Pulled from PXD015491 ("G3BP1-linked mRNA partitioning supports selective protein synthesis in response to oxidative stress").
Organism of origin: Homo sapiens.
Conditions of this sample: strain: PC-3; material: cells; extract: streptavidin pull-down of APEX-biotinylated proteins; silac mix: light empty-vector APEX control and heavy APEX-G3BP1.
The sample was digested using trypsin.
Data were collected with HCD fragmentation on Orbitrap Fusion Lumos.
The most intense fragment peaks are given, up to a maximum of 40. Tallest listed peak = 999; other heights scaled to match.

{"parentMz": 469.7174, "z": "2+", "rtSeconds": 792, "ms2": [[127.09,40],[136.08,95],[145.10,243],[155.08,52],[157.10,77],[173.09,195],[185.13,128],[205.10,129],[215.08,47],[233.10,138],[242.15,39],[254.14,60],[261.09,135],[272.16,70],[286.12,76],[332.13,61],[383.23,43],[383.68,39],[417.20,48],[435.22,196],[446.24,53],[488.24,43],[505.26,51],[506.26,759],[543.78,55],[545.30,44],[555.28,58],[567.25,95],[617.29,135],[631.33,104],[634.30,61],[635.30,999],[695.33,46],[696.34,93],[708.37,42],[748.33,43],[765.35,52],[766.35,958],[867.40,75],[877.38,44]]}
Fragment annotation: 185.13 [y1 +R(+10)], 272.16 [y2 +S], 435.22 [y3 +Y], 506.26 [y4 +A], 635.30 [y5 +E], 766.35 [y6 +M], 383.68 [y6++], 867.40 [y7 +T], 173.09 [b2 +AT], 617.29 [y5-H2O], 748.33 [y6-H2O], 155.08 [b2-H2O], 286.12 [b3-H2O], 145.10 [a2], 205.10 [internal TM-CO], 215.08 [internal TM-H2O], 233.10 [internal TM], 261.09 [internal ME], 332.13 [internal MEA], 136.08 [imm. Y]
Ranked matches:
- ATMEAYSR(+10) - confident
Mods: a heavy SILAC label on R8 | Formula: C32[13C]6H61N7[15N]4O14S | Mass error: -0.0 ppm | Matched intensity: 80% | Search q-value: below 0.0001 | Source protein: Annexin A7 (ANXA7, P20073) | Residues: 378-385 | Observed mass: 937.420 Da | Stretches of unproven order: none